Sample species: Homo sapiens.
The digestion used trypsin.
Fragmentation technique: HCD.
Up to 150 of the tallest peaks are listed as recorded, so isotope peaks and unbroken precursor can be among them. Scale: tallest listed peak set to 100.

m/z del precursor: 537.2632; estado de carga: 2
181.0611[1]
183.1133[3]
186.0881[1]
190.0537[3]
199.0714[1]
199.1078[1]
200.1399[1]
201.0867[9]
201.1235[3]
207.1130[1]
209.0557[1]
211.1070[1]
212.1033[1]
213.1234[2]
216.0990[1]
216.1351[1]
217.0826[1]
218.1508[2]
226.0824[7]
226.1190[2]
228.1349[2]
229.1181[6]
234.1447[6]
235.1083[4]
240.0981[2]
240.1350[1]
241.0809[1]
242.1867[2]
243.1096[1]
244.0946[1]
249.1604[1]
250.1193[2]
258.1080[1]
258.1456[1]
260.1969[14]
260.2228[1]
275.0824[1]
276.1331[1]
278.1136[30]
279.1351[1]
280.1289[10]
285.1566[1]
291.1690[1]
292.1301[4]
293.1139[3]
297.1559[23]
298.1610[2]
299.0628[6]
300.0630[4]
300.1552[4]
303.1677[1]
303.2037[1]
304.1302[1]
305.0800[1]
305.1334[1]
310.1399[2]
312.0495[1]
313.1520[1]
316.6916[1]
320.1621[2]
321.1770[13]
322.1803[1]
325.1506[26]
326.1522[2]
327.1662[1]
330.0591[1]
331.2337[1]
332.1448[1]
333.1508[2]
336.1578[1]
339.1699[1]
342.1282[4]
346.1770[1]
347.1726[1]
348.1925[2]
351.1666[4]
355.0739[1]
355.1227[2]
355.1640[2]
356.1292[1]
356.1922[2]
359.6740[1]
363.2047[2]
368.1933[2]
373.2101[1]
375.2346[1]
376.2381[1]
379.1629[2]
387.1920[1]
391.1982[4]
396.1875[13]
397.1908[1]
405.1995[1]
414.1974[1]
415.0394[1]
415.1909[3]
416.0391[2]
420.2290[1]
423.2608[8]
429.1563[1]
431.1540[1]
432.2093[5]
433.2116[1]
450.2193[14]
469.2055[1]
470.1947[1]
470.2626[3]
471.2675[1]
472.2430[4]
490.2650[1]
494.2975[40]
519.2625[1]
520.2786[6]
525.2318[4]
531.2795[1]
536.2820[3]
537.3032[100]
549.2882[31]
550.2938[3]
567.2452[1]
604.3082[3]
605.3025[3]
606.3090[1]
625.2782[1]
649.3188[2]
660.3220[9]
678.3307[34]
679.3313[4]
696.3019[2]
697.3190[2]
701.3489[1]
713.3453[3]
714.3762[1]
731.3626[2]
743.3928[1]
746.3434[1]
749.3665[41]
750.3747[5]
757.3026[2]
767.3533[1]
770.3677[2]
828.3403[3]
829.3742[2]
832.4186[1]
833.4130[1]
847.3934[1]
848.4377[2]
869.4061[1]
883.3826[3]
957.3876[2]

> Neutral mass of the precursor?
1072.512 Da, from (m/z − 1.00728) × 2.

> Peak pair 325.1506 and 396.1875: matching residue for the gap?
With a residue mass of 71.0371, alanine (A) matches the gap of 71.0369.

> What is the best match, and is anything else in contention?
{"(-17.03)-QNVAEVESSK": "99%"}

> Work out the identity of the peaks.
199.0714 int(ES-H2O); 201.0867 int(AE); 201.1235 int(EV-CO); 209.0557 b(2)-NH3; 211.1070 int(EV-H2O); 216.1351 y(2)-H2O; 217.0826 int(ES); 226.0824 b(2); 229.1181 int(EV); 234.1447 y(2); 285.1566 int(NVA); 297.1559 a(3); 298.1610 a(3) iso1; 300.1552 int(VAE); 303.1677 y(3)-H2O; 321.1770 y(3); 322.1803 y(3) iso1; 325.1506 b(3); 326.1522 b(3) iso1; 368.1933 a(4); 379.1629 b(4)-NH3; 396.1875 b(4); 397.1908 b(4) iso1; 414.1974 int(NVAE); 432.2093 y(4)-H2O; 433.2116 y(4)-H2O iso1; 450.2193 y(4); 525.2318 b(5); 531.2795 y(5)-H2O; 549.2882 y(5); 550.2938 y(5) iso1; 660.3220 y(6)-H2O; 678.3307 y(6); 679.3313 y(6) iso1; 731.3626 y(7)-H2O; 749.3665 y(7); 750.3747 y(7) iso1; 848.4377 y(8)